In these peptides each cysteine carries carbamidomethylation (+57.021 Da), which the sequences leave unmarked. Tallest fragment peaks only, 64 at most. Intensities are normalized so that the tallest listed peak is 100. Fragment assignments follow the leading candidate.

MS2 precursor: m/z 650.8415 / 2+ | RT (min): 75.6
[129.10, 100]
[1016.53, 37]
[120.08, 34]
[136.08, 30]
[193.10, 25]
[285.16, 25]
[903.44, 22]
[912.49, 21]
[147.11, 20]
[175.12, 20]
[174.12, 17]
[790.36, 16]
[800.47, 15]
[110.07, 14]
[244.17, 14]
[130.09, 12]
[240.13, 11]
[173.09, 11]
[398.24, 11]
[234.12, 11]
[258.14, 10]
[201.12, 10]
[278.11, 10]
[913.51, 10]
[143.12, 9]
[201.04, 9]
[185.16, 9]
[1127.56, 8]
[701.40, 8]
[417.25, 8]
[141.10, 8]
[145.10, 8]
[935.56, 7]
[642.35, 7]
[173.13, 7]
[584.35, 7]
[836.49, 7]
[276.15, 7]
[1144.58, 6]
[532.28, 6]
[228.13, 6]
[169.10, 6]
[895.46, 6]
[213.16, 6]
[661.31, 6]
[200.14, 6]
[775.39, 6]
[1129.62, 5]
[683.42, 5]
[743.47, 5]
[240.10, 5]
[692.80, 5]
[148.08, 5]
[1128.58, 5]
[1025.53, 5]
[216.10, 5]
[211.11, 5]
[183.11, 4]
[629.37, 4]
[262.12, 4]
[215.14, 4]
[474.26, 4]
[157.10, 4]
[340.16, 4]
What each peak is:
* 175.12 = y1 +R
* 417.25 = y3 +LE
* 532.28 = y4 +D
* 790.36 = y6 +EE
* 903.44 = y7 +L
* 1016.53 = y8 +L
* 1144.58 = y9 +Q
* 157.10 = b1 +[Carbamyl]-I
* 285.16 = b2 +Q
* 398.24 = b3 +L
* 1127.56 = y9-NH3
* 129.10 = a1
First choice: [Carbamyl]-IQLLEEDLER 85%; or anything else 15%
PTMs: carbamylation on the N-terminus
Formula: C55H93N15O21
Precursor mass error: +1.1 ppm
Matched intensity: 35%
Species: Tenebrio molitor
Order not shown by the fragments: L8-E9

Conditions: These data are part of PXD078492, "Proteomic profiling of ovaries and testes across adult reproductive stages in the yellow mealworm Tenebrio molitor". Species of origin: Tenebrio molitor. Recorded for this sample: material: ovary; time: 1 days post-eclosion. For digestion, trypsin was used. Acquired on Q Exactive HF with HCD.